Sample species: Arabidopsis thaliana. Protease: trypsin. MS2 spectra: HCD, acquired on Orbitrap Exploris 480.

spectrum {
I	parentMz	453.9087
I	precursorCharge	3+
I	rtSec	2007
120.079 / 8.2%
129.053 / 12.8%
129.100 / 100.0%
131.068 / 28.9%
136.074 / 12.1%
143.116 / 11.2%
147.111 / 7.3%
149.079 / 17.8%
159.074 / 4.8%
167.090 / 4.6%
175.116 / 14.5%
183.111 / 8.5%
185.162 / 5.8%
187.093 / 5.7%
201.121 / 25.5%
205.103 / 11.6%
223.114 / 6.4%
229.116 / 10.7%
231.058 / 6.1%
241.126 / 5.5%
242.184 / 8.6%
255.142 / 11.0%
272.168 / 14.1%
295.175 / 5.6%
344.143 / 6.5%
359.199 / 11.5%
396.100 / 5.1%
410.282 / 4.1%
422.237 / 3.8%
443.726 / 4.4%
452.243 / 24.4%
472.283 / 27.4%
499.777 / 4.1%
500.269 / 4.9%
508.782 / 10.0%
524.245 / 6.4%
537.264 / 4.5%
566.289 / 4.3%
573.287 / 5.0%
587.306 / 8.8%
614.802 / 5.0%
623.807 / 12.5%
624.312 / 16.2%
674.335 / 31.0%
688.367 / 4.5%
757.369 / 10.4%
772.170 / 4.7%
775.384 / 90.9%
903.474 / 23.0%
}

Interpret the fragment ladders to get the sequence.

Precursor m/z 453.9087 at 3+ works out to 1358.704 Da neutral mass.

y ions in order from the C-terminus, measured from water plus a proton (19.018):
y1 175.116: +156.098 = R
y2 272.168: +97.052 = P
y3 359.199: +87.031 = S
y4 472.283: +113.084 = L/I
y5 587.306: +115.023 = D
y6 674.335: +87.029 = S
y7 775.384: +101.049 = T
y8 903.474: +128.090 = K
Gap between the last y ion and the whole peptide (MH+): 456.24 = a stretch of undetermined residues

b series, N-terminal end first, starting from the mass of a proton (1.007):
b2 229.116: +228.109 = tentatively D + L/I, or E + V, or M + P, order unknown
b3 344.143: +115.027 = D

Given the precursor mass, the b ion at 344.143 and the y ion at 903.474 break bonds that are 113.10 apart: L/I

Combined: [228.109]DLKTSDLSPR. These steps give only the mass of each gap. L is written for L/I.

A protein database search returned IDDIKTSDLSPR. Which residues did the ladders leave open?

228.109: ID, 228.111 by calculation
Whole peptide: calculated 1358.704 Da, measured 1358.704.

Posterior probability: 99%
Fragment matches:
775.384: y7+
674.335: y6+
472.283: y4+
201.121: a2+
452.243: y8++
903.474: y8+
624.312: y11++ M+1
175.116: y1+
272.168: y2+
623.807: y11++
359.199: y3+
255.142: y2-NH3+
229.116: b2+
757.369: y7-H2O+
508.782: y9++
587.306: y5+
242.184: IK internal
344.143: b3+
231.058: DD internal
614.802: y11-H2O++
500.269: y9-NH3++
443.726: y8-NH3++
566.289: y10++
499.777: y9-H2O++